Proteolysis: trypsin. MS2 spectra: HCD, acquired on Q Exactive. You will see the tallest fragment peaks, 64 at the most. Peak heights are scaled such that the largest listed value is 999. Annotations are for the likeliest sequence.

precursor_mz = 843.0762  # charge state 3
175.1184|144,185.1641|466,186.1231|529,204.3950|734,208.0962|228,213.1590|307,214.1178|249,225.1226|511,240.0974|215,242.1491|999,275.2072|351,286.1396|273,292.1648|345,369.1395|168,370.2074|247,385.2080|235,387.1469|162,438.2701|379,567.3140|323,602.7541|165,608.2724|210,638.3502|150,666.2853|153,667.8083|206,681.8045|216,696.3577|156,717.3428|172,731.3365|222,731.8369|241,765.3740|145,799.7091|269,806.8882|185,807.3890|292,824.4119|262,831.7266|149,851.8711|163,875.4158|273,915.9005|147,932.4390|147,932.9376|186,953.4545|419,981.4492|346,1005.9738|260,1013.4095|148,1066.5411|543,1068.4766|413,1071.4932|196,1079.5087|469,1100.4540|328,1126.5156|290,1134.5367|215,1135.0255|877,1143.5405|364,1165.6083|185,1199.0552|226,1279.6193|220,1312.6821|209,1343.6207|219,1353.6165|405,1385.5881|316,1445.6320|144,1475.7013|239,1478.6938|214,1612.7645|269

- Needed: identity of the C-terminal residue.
  Lysine, symbol K.

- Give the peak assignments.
  185.1641 internal VL-CO, 213.1590 internal VL, 225.1226 b(2)-NH3+, 242.1491 b(2)+, 275.2072 y(2)+, 292.1648 internal YK, 370.2074 b(3)+, 438.2701 y(3)+, 567.3140 y(4)+, 608.2724 b(9)++, 681.8045 b(10)++, 696.3577 y(5)+, 731.3365 b(11)++, 731.8369 b(11)++ iso1, 806.8882 y(12)++, 807.3890 y(6)-NH3+, 824.4119 y(6)+, 875.4158 y(13)++, 932.4390 y(14)++, 932.9376 y(14)++ iso1, 953.4545 y(7)+, 1005.9738 y(15)++, 1066.5411 y(8)+, 1079.5087 y(16)++, 1134.5367 y(17)-H2O++, 1135.0255 y(17)-NH3++, 1143.5405 y(17)++, 1165.6083 y(9)+, 1199.0552 y(18)-NH3++, 1312.6821 y(10)+, 1475.7013 y(11)+, 1612.7645 y(12)+

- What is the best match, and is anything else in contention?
  LQQFFNHHM(diox)FVLEQEEYKK
Confidence: 90%
Other possibilities: none

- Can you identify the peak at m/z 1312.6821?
  The ion y(10)+ accounts for m/z 1312.6821: the last 10 residues (FVLEQEEYKK), charge 1+.